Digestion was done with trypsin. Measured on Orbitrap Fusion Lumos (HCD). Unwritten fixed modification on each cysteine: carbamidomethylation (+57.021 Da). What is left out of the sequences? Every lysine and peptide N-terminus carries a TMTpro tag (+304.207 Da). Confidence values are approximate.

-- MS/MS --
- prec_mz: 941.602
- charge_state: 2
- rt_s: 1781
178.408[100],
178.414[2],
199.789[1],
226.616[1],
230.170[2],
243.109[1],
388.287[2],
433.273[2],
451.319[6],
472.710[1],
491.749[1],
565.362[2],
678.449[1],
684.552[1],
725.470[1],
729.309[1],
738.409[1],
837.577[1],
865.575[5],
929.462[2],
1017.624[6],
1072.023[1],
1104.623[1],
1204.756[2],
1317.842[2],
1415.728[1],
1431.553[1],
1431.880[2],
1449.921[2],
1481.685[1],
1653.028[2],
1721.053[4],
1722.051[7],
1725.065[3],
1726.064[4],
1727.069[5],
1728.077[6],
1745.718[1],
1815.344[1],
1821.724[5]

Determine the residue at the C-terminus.
Lysine (K)

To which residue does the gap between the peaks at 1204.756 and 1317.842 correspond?
Gap: 113.086 | Match: leucine or isoleucine (L/I) | Residue mass: 113.084

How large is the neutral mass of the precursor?
Take the m/z, subtract 1.00728, multiply what remains by 2, and you get 1881.189 Da.

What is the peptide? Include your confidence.
1. QKPELLNK	99%

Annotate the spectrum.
{"451.319": "y1", "565.362": "y2", "678.449": "y3", "1017.624": "y6", "1449.921": "y7", "725.470": "y7(2+)", "433.273": "b1", "865.575": "b2", "1204.756": "b5", "1317.842": "b6", "1431.880": "b7", "837.577": "a2"}